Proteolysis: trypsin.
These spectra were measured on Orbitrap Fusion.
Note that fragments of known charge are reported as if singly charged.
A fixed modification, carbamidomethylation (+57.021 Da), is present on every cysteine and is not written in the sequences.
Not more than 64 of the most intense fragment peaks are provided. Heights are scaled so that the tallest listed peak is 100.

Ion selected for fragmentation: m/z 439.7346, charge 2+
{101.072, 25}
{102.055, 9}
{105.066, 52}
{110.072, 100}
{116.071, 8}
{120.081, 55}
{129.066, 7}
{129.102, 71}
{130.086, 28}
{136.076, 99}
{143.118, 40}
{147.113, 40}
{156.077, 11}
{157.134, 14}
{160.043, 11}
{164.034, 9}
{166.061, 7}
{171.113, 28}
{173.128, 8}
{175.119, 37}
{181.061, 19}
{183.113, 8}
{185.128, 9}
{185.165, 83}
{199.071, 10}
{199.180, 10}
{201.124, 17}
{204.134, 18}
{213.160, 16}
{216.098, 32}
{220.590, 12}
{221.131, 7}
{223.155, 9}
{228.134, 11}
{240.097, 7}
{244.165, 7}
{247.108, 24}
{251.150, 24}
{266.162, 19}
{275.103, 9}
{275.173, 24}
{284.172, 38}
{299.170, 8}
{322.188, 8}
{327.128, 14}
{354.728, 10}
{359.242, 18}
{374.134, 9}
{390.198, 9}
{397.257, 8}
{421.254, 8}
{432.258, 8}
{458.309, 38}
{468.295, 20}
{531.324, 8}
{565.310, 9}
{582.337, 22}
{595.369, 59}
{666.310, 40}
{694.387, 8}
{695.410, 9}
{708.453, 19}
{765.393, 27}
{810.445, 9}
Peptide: LVEFDAGK
Confidence: very high
Modifications: none
Chemical formula: C40H63N9O13
Share of listed intensity explained: 27%
Cleavages seen: 5 of 7
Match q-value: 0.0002
Fragment matches:
y1	147.113
y2	204.134
y3	275.173
y4	390.198
y6	666.310
b2	213.160
y1-18	129.102
y1-17	130.086
a2	185.165
imm(E)	102.055
imm(F)	120.081